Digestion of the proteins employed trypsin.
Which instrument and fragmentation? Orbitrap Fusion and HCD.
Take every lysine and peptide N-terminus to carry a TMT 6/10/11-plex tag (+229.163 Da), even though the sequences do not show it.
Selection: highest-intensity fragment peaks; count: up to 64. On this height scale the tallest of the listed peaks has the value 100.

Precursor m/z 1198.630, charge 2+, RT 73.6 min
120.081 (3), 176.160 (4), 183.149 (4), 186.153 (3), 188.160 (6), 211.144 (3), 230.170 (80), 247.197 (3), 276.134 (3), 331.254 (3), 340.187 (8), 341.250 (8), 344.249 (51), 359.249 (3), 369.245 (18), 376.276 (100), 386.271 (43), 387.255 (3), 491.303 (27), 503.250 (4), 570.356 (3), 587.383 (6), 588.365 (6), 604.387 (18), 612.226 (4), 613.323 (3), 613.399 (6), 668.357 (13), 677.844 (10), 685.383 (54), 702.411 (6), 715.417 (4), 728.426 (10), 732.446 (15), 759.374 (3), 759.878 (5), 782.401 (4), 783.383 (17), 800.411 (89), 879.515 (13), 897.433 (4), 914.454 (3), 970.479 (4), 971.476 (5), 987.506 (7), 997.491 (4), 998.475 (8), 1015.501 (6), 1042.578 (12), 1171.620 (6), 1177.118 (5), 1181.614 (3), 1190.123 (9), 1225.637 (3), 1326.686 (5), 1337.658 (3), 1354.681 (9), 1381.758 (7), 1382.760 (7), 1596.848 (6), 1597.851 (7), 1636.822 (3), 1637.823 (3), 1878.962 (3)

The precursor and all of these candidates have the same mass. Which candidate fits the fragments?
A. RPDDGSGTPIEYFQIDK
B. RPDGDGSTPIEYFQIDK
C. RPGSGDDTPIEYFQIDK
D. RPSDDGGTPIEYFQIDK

D, which is RPSDDGGTPIEYFQIDK. Totals of matched b and y ions: 16 for A, 16 for B, 17 for C and 20 for D.

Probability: 99%
Ions assigned: 376.276 y1, 800.411 b5, 230.170 whole tag, 685.383 b4, 386.271 b1, 491.303 y2, 604.387 y3, 783.383 b5-NH3, 732.446 y4, 879.515 y5, 668.357 b4-NH3, 1042.578 y6, 677.844 b11++, 1354.681 b11, 1190.123 precursor-NH3++, 340.187 int. PIE, 998.475 b8-NH3, 1597.851 y12 isotope, 987.506 a8, 1382.760 y9 isotope, 1381.758 y9, 1171.620 y7, 1015.501 b8, 1596.848 y12, 1326.686 a11, 759.878 b12++ isotope, 897.433 b7-NH3, 183.149 int. PI-CO, 715.417 y4-NH3, 997.491 b8-H2O, 782.401 b5-H2O, 503.250 int. PIEY, 914.454 b7, 570.356 b3, 759.374 b12++, 211.144 int. PI, 1225.637 b10, 276.134 int. FQ, 120.081 immonium F, 1337.658 b11-NH3, 613.323 b10++, 359.249 y1-NH3